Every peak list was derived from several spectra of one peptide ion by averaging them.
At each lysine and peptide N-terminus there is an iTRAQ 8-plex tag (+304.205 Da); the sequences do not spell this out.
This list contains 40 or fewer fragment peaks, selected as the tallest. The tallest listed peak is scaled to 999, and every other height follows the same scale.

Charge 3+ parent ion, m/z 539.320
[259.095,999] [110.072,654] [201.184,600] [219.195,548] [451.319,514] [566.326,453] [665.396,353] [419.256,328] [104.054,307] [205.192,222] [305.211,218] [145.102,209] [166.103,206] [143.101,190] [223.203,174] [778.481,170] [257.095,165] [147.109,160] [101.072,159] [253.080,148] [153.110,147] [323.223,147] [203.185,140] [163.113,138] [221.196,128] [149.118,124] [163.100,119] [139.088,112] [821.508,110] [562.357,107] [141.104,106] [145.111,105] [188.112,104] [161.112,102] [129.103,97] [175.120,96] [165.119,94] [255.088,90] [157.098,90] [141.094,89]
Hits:
1) NFVLMQQK (prob. 99%)
Mods: only the fixed ones
Formula: C59[13C]14H122N18[15N]2O18S
Monoisotopic mass: 1614.9377 Da
Share of listed intensity explained: 29%
Taxon: Escherichia coli
Order taken from the database: M5-Q7
Marked peaks: [(451.319, "y1"), (566.326, "b2"), (665.396, "b3"), (419.256, "b1"), (104.054, "immonium M"), (305.211, "whole tag"), (778.481, "b4"), (101.072, "immonium Q"), (562.357, "y2-NH3")]

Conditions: Sample organism: Escherichia coli. Which fragmentation method? HCD.